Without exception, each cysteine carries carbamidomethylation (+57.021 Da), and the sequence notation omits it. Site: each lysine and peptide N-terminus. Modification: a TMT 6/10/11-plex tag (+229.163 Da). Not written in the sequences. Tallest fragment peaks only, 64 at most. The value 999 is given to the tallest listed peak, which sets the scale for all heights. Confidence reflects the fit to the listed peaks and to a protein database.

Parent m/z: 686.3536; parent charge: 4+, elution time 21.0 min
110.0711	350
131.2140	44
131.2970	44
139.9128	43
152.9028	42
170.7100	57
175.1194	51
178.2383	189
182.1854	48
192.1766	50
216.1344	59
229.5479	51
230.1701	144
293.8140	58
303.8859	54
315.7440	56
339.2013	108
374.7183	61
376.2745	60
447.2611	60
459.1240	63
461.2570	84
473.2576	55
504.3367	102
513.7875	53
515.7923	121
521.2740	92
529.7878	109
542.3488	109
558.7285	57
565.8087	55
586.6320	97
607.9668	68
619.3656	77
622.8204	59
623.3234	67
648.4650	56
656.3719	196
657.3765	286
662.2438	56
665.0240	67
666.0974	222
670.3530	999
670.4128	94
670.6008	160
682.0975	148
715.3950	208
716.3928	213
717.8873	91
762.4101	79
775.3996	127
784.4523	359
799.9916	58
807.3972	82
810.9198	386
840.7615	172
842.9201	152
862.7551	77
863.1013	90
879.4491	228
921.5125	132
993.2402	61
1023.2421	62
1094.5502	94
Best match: AAVAAGNHHADM[Oxidation]EMKDDQK (0.55); AAVAAGNHHADMEM[Oxidation]KDDQK (0.40)
The site of the modification is ambiguous.
From protein: peptidylprolyl isomerase (FKBP4, A0ABI7Z705); Position in protein: 427-445; Precursor neutral mass: 2741.385 Da
Annotated peaks for the first candidate:
ion	m/z
Imm-H	110.07
whole tag	230.17
y1+	376.27
b8++	461.26
y2+	504.34
b9-NH3++	521.27
b9++	529.79
b4+	542.35
y11+++	607.97
y3+	619.37
b11++	622.82
b11++ iso1	623.32
b15+++	670.35
b6+	670.41
p-NH3++++	682.10
y9-CH4SO++	775.40
b7+	784.45
y9++	807.40
y10-CH4SO++	810.92
y10++	842.92
b8+	921.51

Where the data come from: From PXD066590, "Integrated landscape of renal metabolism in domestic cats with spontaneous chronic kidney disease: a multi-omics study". Source organism: Felis catus. Sample details: material: kidney medulla. Protease: trypsin. Tandem mass spectra were obtained on Orbitrap Fusion Lumos.